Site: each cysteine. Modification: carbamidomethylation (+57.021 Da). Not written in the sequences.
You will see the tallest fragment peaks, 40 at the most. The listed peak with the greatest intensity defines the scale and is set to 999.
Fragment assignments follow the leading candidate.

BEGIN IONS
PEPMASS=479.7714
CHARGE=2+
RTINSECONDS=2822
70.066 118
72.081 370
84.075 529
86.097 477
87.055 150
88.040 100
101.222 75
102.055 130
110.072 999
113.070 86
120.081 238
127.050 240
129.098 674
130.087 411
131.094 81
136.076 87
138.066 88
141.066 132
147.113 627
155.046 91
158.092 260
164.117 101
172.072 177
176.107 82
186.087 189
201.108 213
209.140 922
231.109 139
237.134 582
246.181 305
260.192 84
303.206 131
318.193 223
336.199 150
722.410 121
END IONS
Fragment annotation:
mz,ion
147.113,y1
246.181,y2
722.410,y6
237.134,b2
336.199,b3
130.087,y1-NH3
318.193,b3-H2O
209.140,a2
72.081,imm V
102.055,imm E
110.072,imm H
120.081,imm F
Proposed peptide: HVVFTEVK (0.99)
Modified residues: none
Theoretical neutral mass: 957.5284 Da
Precursor mass error: -0.1 ppm
Explained intensity: 54%
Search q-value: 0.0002
Species: Streptococcus pneumoniae

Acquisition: Species in the dataset: Streptococcus pneumoniae TIGR4 and Streptococcus pneumoniae D39. Experimental condition: strain: TIGR4; genotype: wild type; material: cell lysate; extract: size-exclusion fractions 4-5, >10 kDa, SDS-PAGE band. The protein sample was treated with trypsin for digestion. The instrument in this experiment was Q Exactive HF.